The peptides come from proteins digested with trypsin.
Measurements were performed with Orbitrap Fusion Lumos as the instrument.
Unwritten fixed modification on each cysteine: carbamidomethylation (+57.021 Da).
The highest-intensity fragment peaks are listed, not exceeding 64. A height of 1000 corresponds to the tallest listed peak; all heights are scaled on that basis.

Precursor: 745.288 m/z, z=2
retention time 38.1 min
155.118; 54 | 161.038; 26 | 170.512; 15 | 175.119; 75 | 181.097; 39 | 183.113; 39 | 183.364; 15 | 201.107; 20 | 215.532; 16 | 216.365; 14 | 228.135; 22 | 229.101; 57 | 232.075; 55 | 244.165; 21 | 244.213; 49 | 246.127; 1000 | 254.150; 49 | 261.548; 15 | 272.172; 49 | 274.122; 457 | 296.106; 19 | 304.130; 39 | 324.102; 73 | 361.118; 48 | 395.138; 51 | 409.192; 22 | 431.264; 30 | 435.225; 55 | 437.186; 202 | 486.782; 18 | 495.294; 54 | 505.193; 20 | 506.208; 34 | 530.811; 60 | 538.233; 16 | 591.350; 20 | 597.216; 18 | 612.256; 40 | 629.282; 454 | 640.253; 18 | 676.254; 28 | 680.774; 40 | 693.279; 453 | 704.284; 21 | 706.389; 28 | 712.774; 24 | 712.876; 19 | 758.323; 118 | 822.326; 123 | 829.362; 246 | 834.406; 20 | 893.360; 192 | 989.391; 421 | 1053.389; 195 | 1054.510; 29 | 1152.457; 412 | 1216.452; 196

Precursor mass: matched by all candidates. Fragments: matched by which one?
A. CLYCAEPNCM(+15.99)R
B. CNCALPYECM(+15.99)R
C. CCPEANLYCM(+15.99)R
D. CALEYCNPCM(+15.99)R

Choice A, CLYCAEPNCM(+15.99)R.

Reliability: near certain, 99%
Fragment assignments: 175.119 = y1+; 232.075 = internal CA; 246.127 = a2+; 274.122 = b2+; 296.106 = internal YC-CO; 324.102 = internal YC; 361.118 = internal CAE; 395.138 = internal YCA; 409.192 = a3+; 437.186 = b3+; 597.216 = b4+; 629.282 = y5-CH4SO+; 676.254 = y5-NH3+; 693.279 = y5+; 758.323 = y6-CH4SO+; 822.326 = y6+; 829.362 = y7-CH4SO+; 893.360 = y7+; 989.391 = y8-CH4SO+; 1053.389 = y8+; 1152.457 = y9-CH4SO+; 1216.452 = y9+